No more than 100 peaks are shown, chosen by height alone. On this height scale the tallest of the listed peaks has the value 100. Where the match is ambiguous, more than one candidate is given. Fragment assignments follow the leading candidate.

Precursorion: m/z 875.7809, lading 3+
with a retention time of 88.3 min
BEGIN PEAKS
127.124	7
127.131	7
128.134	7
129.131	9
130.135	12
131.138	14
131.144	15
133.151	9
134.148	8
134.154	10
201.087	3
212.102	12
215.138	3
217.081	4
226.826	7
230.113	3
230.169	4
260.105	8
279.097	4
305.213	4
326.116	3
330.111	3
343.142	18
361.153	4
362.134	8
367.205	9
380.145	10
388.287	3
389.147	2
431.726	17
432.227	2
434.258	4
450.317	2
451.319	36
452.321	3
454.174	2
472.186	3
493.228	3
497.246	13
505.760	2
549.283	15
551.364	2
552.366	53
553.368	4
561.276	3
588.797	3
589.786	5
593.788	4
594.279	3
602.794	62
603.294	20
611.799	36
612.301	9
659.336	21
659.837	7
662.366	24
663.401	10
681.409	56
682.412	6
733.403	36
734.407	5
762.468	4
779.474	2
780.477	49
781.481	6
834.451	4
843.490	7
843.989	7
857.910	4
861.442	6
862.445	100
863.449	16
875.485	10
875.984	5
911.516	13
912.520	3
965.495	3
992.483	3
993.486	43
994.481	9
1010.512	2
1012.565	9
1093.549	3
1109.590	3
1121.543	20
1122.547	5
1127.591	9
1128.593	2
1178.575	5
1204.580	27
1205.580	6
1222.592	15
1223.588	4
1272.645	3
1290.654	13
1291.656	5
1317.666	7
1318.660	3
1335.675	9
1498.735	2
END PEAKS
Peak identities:
- 127.124: reporter ion
- 127.131: reporter ion
- 128.134: reporter ion
- 129.131: reporter ion
- 130.135: reporter ion
- 131.138: reporter ion
- 131.144: reporter ion
- 133.151: reporter ion
- 134.148: reporter ion
- 134.154: reporter ion
- 201.087: int. AE
- 212.102: int. QT-H2O
- 215.138: int. TI
- 217.081: int. DT
- 230.113: int. QT
- 260.105: int. MQ
- 279.097: int. YD
- 305.213: cleaved tag
- 343.142: int. MQT-H2O
- 361.153: int. MQT
- 362.134: int. YDT-H2O
- 380.145: int. YDT
- 389.147: int. EMQ
- 434.258: b1
- 451.319: y1
- 452.321: y1 M+1
- 493.228: int. TIYD
- 549.283: b2
- 552.366: y2
- 553.368: y2 M+1
- 662.366: b3
- 663.401: y3-H2O
- 681.409: y3
- 682.412: y3 M+1
- 733.403: b4
- 734.407: b4 M+1
- 762.468: y4-H2O
- 780.477: y4
- 781.481: y4 M+1
- 834.451: a5
- 862.445: b5
- 863.449: b5 M+1
- 911.516: y5
- 912.520: y5 M+1
- 965.495: a6
- 993.486: b6
- 994.481: b6 M+1
- 1012.565: y6
- 1093.549: a7
- 1109.590: y7-H2O
- 1121.543: b7
- 1122.547: b7 M+1
- 1127.591: y7
- 1128.593: y7 M+1
- 1204.580: b8-H2O
- 1205.580: b8-H2O M+1
- 1222.592: b8
- 1223.588: b8 M+1
- 1272.645: y8-H2O
- 1290.654: y8
- 1291.656: y8 M+1
- 1317.666: b9-H2O
- 1318.660: b9-H2O M+1
- 1335.675: b9
- 1498.735: b10
Candidate: [TMTpro]-EDIAEMQTIYDTMVETK[TMTpro]
How sure: 99%
Mods: a TMTpro tag on the N-terminus and a TMTpro tag on K17; Monoisotopic mass: 2624.3211 Da; Bond coverage: 16 of 16; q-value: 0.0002; Species: Bdellovibrio bacteriovorus; Measured neutral mass: 2624.321 Da

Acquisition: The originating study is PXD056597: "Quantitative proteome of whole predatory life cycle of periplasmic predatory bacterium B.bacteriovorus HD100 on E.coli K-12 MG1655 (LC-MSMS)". Origin (species): Bdellovibrio bacteriovorus HD100. The sample: strain: HD100 and K-12 MG1655; material: cell pellet; genotype: wild type; medium: Ca/HEPES buffer. The proteins underwent trypsin digestion. Instrument: Orbitrap Fusion Lumos.